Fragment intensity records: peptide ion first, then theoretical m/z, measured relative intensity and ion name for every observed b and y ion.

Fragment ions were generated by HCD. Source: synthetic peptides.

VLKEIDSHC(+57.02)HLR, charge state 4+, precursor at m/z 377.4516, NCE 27
583.772 : 100 [y9(2+)], 405.195 : 64 [y6(2+)], 585.293 : 52 [y4],
462.709 : 41 [y7(2+)], 432.216 : 39 [y10(3+)], 469.910 : 38 [y11(3+)],
647.820 : 37 [y10(2+)], 519.251 : 35 [y8(2+)], 175.119 : 32 [y1],
361.679 : 28 [y5(2+)], 425.262 : 25 [y3], 288.203 : 16 [y2],
270.466 : 15 [y6(3+)], 924.410 : 11 [y7], 293.150 : 8 [y4(2+)],
722.352 : 8 [y5], 809.384 : 8 [y6], 213.160 : 5 [b2]

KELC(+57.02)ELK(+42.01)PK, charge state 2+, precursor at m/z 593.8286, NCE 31
244.166 : 100 [y2], 929.512 : 69 [y7], 1058.555 : 62 [y8],
816.428 : 45 [y6], 943.492 : 39 [b7], 414.271 : 22 [y3],
773.386 : 18 [b6], 527.355 : 16 [y4], 656.398 : 15 [y5],
371.229 : 12 [b3], 147.113 : 10 [y1], 258.145 : 9 [b2],
660.302 : 8 [b5], 1040.544 : 7 [b8], 531.260 : 2 [b4],
408.718 : 1 [y6(2+)]

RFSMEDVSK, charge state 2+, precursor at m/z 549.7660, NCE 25
766.319 : 100 [b6], 234.145 : 72 [y2], 333.213 : 63 [y3],
865.387 : 51 [b7], 147.113 : 39 [y1], 952.419 : 36 [b8],
651.292 : 14 [b5], 448.240 : 11 [y4], 476.713 : 8 [b8(2+)],
522.249 : 5 [b4], 383.663 : 4 [b6(2+)], 942.424 : 4 [y8],
433.197 : 3 [b7(2+)], 304.177 : 2 [b2], 577.283 : 2 [y5],
795.355 : 2 [y7], 326.150 : 1 [b5(2+)], 391.209 : 1 [b3]

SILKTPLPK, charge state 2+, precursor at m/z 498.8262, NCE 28
796.529 : 100 [y7], 244.166 : 91 [y2], 398.768 : 55 [y7(2+)],
201.123 : 53 [b2], 683.445 : 53 [y6], 555.350 : 43 [y5],
753.487 : 42 [b7], 454.302 : 21 [y4], 543.350 : 17 [b5],
455.310 : 13 [y8(2+)], 314.207 : 9 [b3], 147.113 : 8 [y1],
442.302 : 6 [b4], 640.403 : 6 [b6], 320.705 : 4 [b6(2+)],
342.226 : 4 [y6(2+)], 357.250 : 4 [y3]

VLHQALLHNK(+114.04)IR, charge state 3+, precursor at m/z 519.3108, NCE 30
672.386 : 100 [y10(2+)], 603.857 : 51 [y9(2+)], 644.384 : 33 [y4],
391.225 : 25 [y5(2+)], 539.828 : 23 [y8(2+)], 781.443 : 18 [y5],
175.119 : 16 [y1], 213.160 : 14 [b2], 350.219 : 12 [b3],
530.341 : 12 [y3], 549.314 : 11 [b5], 662.398 : 11 [b6],
894.527 : 11 [y6], 775.482 : 9 [b7], 1078.648 : 9 [y8],
478.277 : 7 [b4], 728.928 : 7 [y11(2+)], 288.203 : 5 [y2],
447.767 : 5 [y6(2+)]

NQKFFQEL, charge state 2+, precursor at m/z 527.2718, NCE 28
132.102 : 100 [y1], 811.435 : 78 [y6], 793.399 : 69 [b6],
518.272 : 55 [b4], 243.109 : 48 [b2], 922.442 : 42 [b7],
665.341 : 40 [b5], 261.145 : 29 [y2], 371.204 : 26 [b3],
389.203 : 16 [y3], 461.725 : 14 [b7(2+)], 397.203 : 12 [b6(2+)],
470.250 : 10 [y7(2+)]